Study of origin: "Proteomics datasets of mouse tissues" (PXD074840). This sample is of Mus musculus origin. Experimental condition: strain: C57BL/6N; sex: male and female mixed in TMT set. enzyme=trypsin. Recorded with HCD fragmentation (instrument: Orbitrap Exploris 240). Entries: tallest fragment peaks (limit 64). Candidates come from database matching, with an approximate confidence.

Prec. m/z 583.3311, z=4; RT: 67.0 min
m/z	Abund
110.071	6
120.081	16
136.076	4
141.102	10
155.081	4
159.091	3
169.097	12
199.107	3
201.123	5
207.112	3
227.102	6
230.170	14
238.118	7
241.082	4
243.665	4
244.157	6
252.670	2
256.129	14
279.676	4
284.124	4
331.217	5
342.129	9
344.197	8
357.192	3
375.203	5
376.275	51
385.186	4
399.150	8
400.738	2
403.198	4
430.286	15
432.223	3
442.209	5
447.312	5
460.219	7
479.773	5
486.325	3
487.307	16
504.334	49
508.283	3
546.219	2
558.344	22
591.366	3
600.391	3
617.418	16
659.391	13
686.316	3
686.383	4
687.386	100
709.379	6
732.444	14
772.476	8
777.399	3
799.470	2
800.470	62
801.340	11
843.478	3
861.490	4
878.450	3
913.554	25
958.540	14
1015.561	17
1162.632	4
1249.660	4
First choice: [+229.1629]-TVQELLPASFGPEDLQK[+229.1629] (near certain)
Error: +0.8 ppm
Explained intensity: 85%
Bond coverage: 15 of 16
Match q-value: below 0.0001
Protein: Cytidine deaminase (Cda, P56389)
Species: Mus musculus
Precursor neutral mass: 2329.295 Da
Peak identities:
376.275: y1
504.334: y2
252.670: y2++
617.418: y3
732.444: y4
861.490: y5
958.540: y6
479.773: y6++
1015.561: y7
508.283: y7++
1162.632: y8
1249.660: y9
709.379: y11++
331.217: b1
430.286: b2
558.344: b3
687.386: b4
800.470: b5
913.554: b6
486.325: y2-H2O
487.307: y2-NH3
244.157: y2-NH3++
600.391: y3-NH3
843.478: y5-H2O
659.391: a4
772.476: a5
141.102: internal PA-CO
155.081: internal GP
169.097: internal PA
199.107: internal PE-CO
227.102: internal PE
238.118: internal PAS-H2O
256.129: internal PAS
284.124: internal GPE
342.129: internal PED
399.150: internal GPED
403.198: internal PASF
460.219: internal PASFG
120.081: F immonium
230.170: tag ion